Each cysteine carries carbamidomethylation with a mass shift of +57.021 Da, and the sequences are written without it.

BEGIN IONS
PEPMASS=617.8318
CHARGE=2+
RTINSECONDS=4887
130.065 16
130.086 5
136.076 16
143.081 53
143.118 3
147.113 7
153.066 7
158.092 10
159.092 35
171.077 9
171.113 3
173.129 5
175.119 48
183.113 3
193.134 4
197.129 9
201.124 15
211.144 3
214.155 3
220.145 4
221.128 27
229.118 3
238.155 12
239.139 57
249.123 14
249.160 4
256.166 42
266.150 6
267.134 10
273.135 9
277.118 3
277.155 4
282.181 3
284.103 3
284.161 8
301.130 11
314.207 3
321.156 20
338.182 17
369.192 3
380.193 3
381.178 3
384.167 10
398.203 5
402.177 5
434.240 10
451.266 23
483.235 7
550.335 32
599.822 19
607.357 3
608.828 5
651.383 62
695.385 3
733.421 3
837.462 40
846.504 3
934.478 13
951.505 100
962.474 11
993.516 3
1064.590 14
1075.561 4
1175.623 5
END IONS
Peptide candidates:
  (+42.01)-QINWTVLYR, secure
Elemental formula: C58H87N15O15
Monoisotopic mass: 1233.6506 Da
Mass error: -1.3 ppm
Matched intensity: 72%
Ions assigned: 951.51 [y7], 651.38 [y5], 143.08 [a1], 175.12 [y1], 256.17 [a2], 837.46 [y6], 159.09 [immonium W], 550.34 [y4], 451.27 [y3], 321.16 [y2-NH3], 338.18 [y2], 136.08 [immonium Y], 201.12 [internal TV], 1064.59 [y8], 934.48 [y7-NH3], 301.13 [internal NW], 434.24 [y3-NH3], 158.09 [y1-NH3], 267.13 [b2-NH3], 384.17 [internal NWT-H2O], 273.14 [internal NW-CO], 171.08 [b1], 284.16 [b2], 266.15 [b2-H2O], 608.83 [prec-H2O++], 398.20 [b3], 402.18 [internal NWT], 173.13 [internal TV-CO], 249.16 [internal LY-CO], 277.16 [internal LY], 314.21 [internal TVL], 381.18 [b3-NH3], 183.11 [internal TV-H2O], 380.19 [b3-H2O]

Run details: Organism(s): Homo sapiens. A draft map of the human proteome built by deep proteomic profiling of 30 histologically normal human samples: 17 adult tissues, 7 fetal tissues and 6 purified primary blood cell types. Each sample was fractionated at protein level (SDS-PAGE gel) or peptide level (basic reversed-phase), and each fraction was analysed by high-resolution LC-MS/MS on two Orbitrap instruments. The sample: clinical group: histologically normal; time: fetal; material: ovary; extract: SDS-PAGE gel protein fractionation; method: gel fractionation, LTQ Orbitrap Velos; fraction: 21. Digestion protease: trypsin. MS2 fragmentation method: HCD.